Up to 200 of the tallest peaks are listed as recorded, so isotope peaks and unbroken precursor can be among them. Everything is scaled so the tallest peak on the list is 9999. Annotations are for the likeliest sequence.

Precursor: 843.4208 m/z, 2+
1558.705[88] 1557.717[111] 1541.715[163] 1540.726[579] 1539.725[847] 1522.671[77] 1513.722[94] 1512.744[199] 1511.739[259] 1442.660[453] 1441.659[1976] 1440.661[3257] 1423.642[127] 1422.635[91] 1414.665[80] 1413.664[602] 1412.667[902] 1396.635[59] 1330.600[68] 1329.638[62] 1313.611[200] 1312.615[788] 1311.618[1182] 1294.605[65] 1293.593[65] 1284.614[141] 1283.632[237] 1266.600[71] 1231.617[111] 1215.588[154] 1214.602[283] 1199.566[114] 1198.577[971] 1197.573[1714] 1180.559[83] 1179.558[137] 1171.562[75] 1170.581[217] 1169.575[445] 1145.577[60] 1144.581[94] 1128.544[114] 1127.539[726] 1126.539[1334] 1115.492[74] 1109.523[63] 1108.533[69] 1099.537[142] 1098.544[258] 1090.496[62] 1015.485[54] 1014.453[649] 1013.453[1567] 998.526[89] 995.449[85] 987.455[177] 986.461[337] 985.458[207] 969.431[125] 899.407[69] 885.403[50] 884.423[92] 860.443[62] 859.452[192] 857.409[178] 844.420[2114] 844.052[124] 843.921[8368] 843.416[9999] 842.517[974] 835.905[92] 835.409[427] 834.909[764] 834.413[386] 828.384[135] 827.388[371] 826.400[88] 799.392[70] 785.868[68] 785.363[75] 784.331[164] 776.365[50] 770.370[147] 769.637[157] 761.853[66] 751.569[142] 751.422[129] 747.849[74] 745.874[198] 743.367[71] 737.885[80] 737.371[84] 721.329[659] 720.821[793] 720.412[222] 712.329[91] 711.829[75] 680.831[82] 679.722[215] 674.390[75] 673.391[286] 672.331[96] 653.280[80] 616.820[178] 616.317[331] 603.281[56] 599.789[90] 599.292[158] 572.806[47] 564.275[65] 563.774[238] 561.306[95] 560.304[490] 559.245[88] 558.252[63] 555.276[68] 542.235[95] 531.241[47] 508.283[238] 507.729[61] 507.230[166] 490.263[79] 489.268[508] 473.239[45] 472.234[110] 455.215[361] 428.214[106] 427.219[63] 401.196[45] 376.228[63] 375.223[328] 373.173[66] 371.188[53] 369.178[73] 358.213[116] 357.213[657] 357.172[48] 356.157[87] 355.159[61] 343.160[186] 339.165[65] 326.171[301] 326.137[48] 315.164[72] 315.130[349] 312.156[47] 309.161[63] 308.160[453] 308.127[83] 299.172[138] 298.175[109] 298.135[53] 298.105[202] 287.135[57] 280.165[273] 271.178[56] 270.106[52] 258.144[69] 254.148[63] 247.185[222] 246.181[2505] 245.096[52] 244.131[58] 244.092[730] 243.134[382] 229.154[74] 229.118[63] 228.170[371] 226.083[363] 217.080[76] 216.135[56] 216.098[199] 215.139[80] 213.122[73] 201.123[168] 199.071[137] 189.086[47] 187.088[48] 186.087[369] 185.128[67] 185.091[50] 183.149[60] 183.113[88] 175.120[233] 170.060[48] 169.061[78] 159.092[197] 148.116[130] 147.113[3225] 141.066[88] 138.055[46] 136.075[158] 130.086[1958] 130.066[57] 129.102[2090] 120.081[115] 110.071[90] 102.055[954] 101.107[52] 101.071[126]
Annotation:
mz,ion
147.11,y1
246.18,y2
375.22,y3
489.27,y4
560.30,y5
673.39,y6
859.45,y8
508.28,y9++
572.81,y10++
1231.62,y11
616.32,y11++
680.83,y12++
326.17,b3
455.22,b4
827.39,b7
1013.45,b9
507.23,b9++
1126.54,b10
563.77,b10++
1197.57,b11
599.29,b11++
1311.62,b12
1440.66,b13
1539.73,b14
770.37,b14++
129.10,y1-H2O
130.09,y1-NH3
228.17,y2-H2O
229.15,y2-NH3
357.21,y3-H2O
472.23,y4-NH3
998.53,y9-NH3
1214.60,y11-NH3
672.33,y12-NH3++
308.16,b3-H2O
653.28,b6-H2O
995.45,b9-H2O
1108.53,b10-H2O
1179.56,b11-H2O
1293.59,b12-H2O
1422.64,b13-H2O
1423.64,b13-NH3
711.83,b13-H2O++
761.85,b14-NH3++
185.09,a2
298.18,a3
427.22,a4
799.39,a7
985.46,a9
1098.54,a10
1169.58,a11
1412.67,a13
1511.74,a14
834.41,parent-H2O++
834.91,parent-NH3++
843.42,parent++
185.13,internal-LA
186.09,internal-AN
189.09,internal-ES-CO
199.07,internal-ES-H2O
201.12,internal-EV-CO
215.14,internal-TL
216.10,internal-NE-CO
217.08,internal-ES
226.08,internal-NE-H2O
229.12,internal-EV
243.13,internal-LE
244.09,internal-NE
299.17,internal-LAN
315.13,internal-ANE
343.16,internal-NEV
428.21,internal-ELAN
101.07,imm. Q
101.11,imm. K
102.06,imm. E
148.12,y1 M+1
187.09,internal-AN M+1
245.10,internal-NE M+1
247.19,y2 M+1
309.16,b3-H2O M+1
358.21,y3-H2O M+1
376.23,y3 M+1
473.24,y4-NH3 M+1
507.73,b9++ M+1
561.31,y5 M+1
564.28,b10++ M+1
599.79,b11++ M+1
616.82,y11++ M+1
674.39,y6 M+1
712.33,b13-H2O++ M+1
828.38,b7 M+1
835.41,parent-NH3++ M+1
835.91,parent-NH3++ M+2
843.92,parent++ M+1
844.42,parent++ M+2
1014.45,b9 M+1
1127.54,b10 M+1
1128.54,b10 M+2
1170.58,a11 M+1
1180.56,b11-H2O M+1
1198.58,b11 M+1
1294.61,b12-H2O M+1
1312.62,b12 M+1
1313.61,b12 M+2
1413.66,a13 M+1
1414.67,a13 M+2
1441.66,b13 M+1
1442.66,b13 M+2
1512.74,a14 M+1
1540.73,b14 M+1
Leading candidate: (pyro)-QTLESERGELANEVK [confident]
Formula: C70H116N20O28
Precursor mass error: +0.2 ppm
Intensity explained: 86%
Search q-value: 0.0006
Source protein: Myosin-9 (PAL_GLEAN10015410, L5KG11)
Taxon: Pteropus alecto
Order not shown by the fragments: Q1-L3, G8-E9

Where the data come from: The sample analysed here came from Pteropus alecto. Experimental condition: strain: PaKi (bat kidney cell line); material: cell lysate immunoprecipitate; treatment: Sindbis virus (SINV-GFP) infection; dose: MOI 0.5; time: 24 h post infection; extract: IgG control pull-down. Cleavage enzyme: trypsin. The peptide ions were fragmented by HCD; the mass spectrometer was Q Exactive HF.